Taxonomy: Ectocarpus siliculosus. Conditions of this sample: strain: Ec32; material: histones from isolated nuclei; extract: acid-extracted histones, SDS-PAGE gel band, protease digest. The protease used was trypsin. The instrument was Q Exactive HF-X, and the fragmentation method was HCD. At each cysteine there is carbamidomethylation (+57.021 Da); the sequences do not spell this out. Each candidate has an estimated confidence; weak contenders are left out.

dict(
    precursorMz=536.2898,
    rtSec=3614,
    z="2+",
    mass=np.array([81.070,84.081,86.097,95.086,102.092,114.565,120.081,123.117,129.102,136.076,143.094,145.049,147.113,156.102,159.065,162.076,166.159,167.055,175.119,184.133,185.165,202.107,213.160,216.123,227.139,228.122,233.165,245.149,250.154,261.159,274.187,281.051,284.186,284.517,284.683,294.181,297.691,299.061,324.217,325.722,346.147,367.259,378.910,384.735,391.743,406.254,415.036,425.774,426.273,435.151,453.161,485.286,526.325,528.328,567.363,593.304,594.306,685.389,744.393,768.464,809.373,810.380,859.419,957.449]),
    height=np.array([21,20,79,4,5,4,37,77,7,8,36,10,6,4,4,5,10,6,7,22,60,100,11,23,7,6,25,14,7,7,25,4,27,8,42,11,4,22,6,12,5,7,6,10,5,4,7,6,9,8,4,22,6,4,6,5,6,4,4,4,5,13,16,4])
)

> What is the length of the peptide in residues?
9 residues.

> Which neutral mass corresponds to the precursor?
1070.565 Da [(m/z − 1.00728) × 2].

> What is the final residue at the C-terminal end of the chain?
Lysine (K).

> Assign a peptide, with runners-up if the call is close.
VIDSYSIFK
Match confidence: fairly confident, 95%

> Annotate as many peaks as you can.
Imm-K-NH3 84.08
Imm-L/I 86.10
Imm-F 120.08
y1-H2O 129.10
Imm-Y 136.08
y1 147.11
a2 185.17
b2 213.16
y2 294.18
DSYS internal 453.16
y6 744.39
y7 859.42